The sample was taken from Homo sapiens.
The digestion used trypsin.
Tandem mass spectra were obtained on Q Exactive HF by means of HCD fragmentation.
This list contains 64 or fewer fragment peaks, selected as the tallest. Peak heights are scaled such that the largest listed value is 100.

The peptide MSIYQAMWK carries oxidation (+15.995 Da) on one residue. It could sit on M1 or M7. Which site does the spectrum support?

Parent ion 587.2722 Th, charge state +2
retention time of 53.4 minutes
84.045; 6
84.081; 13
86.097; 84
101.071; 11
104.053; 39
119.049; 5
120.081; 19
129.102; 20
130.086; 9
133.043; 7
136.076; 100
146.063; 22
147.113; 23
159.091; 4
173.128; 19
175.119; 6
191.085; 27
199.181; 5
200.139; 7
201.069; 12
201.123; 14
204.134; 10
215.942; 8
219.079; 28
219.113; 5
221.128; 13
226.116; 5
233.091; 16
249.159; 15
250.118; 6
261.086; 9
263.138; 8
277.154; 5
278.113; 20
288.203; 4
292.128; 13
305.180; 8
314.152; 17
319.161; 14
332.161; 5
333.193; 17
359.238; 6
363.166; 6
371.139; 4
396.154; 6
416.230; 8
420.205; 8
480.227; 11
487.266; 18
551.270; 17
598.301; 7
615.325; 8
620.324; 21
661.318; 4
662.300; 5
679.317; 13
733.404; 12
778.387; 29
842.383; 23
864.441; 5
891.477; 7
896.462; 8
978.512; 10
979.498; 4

Localization to M7 is in line with b2 at 219.079, y4 at 551.270 and y6 at 842.383; localization to M1 is not. With the modification at M7, the peptide reads MSIYQAM(+15.99)WK.

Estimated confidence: 90%
Peak annotations:
| m/z | ion |
|---|---|
| 136.076 | Y immonium |
| 86.097 | L/I immonium |
| 104.053 | M immonium |
| 778.387 | y6-CH4SO |
| 219.079 | b2 |
| 191.085 | a2 |
| 842.383 | y6 |
| 147.113 | y1 |
| 129.102 | y1-H2O |
| 173.128 | int SI-CO |
| 487.266 | y4-CH4SO |
| 333.193 | y2 |
| 314.152 | b3-H2O |
| 551.270 | y4 |
| 249.159 | int IY-CO |
| 201.123 | int SI |
| 292.128 | int YQ |
| 84.081 | K-NH3 immonium |
| 679.317 | y5 |
| 201.069 | b2-H2O |
| 480.227 | y3 |
| 101.071 | Q immonium |
| 130.086 | y1-NH3 |
| 615.325 | y5-CH4SO |
| 416.230 | y3-CH4SO |
| 84.045 | Q-NH3 immonium |
| 363.166 | int YQA |
| 277.154 | int IY |
| 662.300 | y5-NH3 |
| 332.161 | b3 |
| 159.091 | W immonium |